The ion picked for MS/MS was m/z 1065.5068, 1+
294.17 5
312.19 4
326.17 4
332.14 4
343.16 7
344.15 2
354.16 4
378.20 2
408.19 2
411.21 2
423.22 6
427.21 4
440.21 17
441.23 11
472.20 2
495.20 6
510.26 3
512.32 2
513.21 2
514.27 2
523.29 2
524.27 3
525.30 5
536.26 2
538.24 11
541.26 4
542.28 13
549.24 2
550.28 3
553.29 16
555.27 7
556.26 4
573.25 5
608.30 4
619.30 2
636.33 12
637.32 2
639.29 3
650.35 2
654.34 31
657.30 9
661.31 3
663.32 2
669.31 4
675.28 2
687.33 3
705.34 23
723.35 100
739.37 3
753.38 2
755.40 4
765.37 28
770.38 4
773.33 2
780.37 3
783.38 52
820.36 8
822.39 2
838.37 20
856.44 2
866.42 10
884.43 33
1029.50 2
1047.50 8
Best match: NLDPLTETY
Est. probability: 99%
PTMs: none | Elemental formula: C47H72N10O18 | Theoretical neutral mass: 1064.5026 Da | Precursor mass error: -2.9 ppm | Bonds covered: 7 of 8 | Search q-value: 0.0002 | From protein: N-alpha-acetyltransferase 20 (NAA20, P61599) | Protein positions: 19-27 | Taxon: Homo sapiens | Measured neutral mass: 1064.500 Da
Explained peaks: 723.35 [y6], 783.38 [b7], 884.43 [b8], 654.34 [b6], 765.37 [b7-H2O], 705.34 [y6-H2O], 838.37 [y7], 440.21 [b4], 553.29 [b5], 542.28 [internal PLTET], 636.33 [b6-H2O], 441.23 [internal PLTE], 866.42 [b8-H2O], 1047.50 [p-H2O], 820.36 [y7-H2O], 343.16 [b3], 495.20 [y4-H2O], 294.17 [internal PLT-H2O], 525.30 [a5], 312.19 [internal PLT], 427.21 [internal DPLT], 608.30 [y5-H2O], 326.17 [internal LDP], 332.14 [internal TET], 637.32 [b6-NH3], 856.44 [a8], 513.21 [y4], 344.15 [b3 M+1], 536.26 [b5-NH3]

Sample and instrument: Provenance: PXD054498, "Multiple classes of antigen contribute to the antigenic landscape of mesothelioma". Sampled organism(s): Homo sapiens. Pleural effusion cells lysed; HLA class I complexes immunoprecipitated with W6/32 on Protein A resin, eluted with 10% acetic acid, filtered through a 5 kDa cutoff; Evosep One Whisper 20 SPD, timsTOF Pro 2 DDA with iRT peptides. Sample preparation did not include digestion with a protease. Run on Bruker Daltonics timsTOF series.